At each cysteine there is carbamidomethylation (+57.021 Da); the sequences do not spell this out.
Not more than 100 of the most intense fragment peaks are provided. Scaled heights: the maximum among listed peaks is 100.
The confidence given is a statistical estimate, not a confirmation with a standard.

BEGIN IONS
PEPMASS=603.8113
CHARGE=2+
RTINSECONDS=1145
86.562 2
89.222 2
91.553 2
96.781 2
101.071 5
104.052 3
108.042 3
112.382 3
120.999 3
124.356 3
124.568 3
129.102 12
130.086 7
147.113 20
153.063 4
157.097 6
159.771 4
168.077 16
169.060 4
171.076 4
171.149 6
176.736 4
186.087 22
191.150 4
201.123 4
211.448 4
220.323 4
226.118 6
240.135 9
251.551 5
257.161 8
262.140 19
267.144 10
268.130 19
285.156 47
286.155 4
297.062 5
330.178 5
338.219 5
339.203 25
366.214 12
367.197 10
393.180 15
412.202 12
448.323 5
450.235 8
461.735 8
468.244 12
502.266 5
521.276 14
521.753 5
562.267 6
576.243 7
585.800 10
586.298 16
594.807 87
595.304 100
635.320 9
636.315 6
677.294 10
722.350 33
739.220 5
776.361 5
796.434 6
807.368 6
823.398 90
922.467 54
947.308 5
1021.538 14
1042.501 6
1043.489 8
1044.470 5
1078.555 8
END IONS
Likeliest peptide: QGVVTSNKMDK - 0.99
Precursor error: +0.5 ppm
Bonds covered: 10 of 10
Observed mass: 1205.608 Da
Stretches of unproven order: none
Assigned peaks:
y1	147.11
y2	262.14
y3	393.18
y4	521.28
y5	635.32
y6	722.35
y7	823.40
y7²⁺	412.20
y8	922.47
y8²⁺	461.74
y9	1021.54
y10	1078.56
b2	186.09
b3	285.16
y1-H2O	129.10
y1-NH3	130.09
y9-H2O²⁺	502.27
b2-H2O	168.08
b2-NH3	169.06
b3-H2O	267.14
b3-NH3	268.13
b4-H2O	366.21
b4-NH3	367.20
b5-NH3	468.24
b8-H2O	796.43
b10-H2O	1042.50
b10-NH3	1043.49
b10-H2O²⁺	521.75
a1	101.07
a3	257.16
prec-H2O²⁺	594.81
prec-NH3²⁺	595.30
internal-GV	157.10
internal-VT	201.12
internal-SNK	330.18
imm M	104.05

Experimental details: Sample origin: Prevotella intermedia ATCC 25611 = DSM 20706. Digestion was done with trypsin. The mass spectrometer used for acquisition was Orbitrap Fusion Lumos.